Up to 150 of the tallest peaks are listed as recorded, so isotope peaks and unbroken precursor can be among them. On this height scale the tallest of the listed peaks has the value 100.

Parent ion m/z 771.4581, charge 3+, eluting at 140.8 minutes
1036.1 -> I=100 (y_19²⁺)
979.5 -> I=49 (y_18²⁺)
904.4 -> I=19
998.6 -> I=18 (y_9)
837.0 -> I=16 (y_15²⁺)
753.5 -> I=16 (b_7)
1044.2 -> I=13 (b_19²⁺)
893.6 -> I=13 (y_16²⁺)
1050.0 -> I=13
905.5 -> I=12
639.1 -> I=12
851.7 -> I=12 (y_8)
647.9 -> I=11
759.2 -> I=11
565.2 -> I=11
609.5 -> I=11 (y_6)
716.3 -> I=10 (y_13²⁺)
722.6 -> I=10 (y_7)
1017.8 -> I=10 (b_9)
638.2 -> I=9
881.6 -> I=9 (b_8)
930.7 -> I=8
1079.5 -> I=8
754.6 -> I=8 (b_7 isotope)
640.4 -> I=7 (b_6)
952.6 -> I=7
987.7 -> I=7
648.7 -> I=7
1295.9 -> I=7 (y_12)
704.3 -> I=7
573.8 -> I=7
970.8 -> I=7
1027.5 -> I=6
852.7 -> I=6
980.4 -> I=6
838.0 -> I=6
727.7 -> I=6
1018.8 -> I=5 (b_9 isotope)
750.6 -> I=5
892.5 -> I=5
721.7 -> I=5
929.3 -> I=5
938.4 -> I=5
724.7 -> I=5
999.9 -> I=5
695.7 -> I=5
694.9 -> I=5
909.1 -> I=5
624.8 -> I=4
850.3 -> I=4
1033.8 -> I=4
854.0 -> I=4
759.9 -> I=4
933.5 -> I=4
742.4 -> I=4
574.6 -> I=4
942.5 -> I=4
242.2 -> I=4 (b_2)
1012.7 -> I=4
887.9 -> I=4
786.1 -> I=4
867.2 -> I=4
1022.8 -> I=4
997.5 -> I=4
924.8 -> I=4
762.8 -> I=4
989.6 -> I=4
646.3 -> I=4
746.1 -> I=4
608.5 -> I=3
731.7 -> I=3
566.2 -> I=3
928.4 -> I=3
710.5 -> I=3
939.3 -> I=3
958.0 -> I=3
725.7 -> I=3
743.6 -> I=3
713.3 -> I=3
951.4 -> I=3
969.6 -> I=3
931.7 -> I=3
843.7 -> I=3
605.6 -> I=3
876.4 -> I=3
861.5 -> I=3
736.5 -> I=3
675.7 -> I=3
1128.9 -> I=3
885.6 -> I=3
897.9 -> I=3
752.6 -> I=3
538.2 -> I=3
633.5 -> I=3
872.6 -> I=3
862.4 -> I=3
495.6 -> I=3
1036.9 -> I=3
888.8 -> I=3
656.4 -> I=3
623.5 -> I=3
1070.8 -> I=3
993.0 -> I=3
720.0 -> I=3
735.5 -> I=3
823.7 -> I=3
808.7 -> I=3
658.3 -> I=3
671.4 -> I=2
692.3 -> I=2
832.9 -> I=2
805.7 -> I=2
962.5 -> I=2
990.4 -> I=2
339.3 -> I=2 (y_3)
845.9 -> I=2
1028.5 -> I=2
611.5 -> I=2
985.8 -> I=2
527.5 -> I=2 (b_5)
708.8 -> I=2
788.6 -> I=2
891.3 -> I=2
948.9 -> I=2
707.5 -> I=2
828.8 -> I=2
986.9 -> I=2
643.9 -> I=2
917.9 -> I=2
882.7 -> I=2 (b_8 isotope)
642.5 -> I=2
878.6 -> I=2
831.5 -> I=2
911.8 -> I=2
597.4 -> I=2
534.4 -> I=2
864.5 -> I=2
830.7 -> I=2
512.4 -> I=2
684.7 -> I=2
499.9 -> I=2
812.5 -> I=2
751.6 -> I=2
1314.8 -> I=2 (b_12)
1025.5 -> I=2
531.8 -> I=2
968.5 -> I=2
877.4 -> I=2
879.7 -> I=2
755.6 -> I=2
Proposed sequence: LQIGDLLQK[+8.0142]PTVFELAQAIAK[+8.0142]
ID confidence: 99%
Also possible: none found
Mods: a heavy SILAC label on K9 and a heavy SILAC label on K21
Calculated mass: 2311.3486 Da
Precursor error: +1.7 ppm
Intensity explained: 39%
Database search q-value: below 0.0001
Source protein: Putative long chain fatty acid-CoA ligase VraA (NWMN_0123, A0A0H3K687)
Residues: 957-977
Measured neutral mass: 2311.352 Da

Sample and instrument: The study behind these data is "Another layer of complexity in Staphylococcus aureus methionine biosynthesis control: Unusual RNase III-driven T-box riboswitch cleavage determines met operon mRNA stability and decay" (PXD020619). Species of origin: Staphylococcus aureus subsp. aureus str. Newman. The digest was prepared with trypsin. Ions fragmented via CID. Fragment m/z values are accurate only to about 0.5.